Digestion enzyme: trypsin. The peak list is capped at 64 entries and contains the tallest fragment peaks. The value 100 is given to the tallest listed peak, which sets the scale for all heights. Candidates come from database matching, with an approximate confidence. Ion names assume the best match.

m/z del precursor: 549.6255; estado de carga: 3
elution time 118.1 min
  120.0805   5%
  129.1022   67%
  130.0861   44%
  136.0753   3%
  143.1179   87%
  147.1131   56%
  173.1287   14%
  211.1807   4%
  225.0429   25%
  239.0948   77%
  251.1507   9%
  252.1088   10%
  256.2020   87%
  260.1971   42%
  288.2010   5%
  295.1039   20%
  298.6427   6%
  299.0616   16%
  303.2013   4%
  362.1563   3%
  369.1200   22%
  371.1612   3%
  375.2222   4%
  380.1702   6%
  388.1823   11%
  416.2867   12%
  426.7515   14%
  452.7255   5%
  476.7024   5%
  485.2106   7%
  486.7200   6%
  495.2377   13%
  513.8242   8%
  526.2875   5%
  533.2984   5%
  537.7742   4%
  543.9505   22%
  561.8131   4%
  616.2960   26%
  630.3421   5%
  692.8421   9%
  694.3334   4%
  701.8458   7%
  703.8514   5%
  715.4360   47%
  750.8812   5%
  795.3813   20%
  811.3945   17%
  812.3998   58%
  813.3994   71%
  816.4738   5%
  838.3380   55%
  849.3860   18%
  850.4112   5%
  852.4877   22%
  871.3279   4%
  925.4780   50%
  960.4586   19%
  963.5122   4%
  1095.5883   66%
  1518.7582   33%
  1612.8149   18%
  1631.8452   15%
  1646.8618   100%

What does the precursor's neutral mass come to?
That works out to 1645.855 Da: (m/z − 1.00728) × 3.

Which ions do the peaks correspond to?
mz,ion
147.1131,y1
303.2013,y3
416.2867,y4
715.4360,y7
852.4877,y8
426.7515,y8^2
561.8131,y11^2
630.3421,y12^2
1518.7582,y15
388.1823,b4
298.6427,b6^2
795.3813,b8
495.2377,b10^2
616.2960,b12^2
750.8812,b15^2
129.1022,y1-18
130.0861,y1-17
963.5122,y9-17
371.1612,b4-17
486.7200,b10-17^2
692.8421,b14-17^2
543.9505,prec-17^3
1646.8618,prec

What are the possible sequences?
KGSDHAAQHGIELGVK, probability 99%

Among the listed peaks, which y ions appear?
y1, y3, y4, y7, y8, y11, y12 and y15.

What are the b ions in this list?
b4, b6, b8, b10, b12 and b15.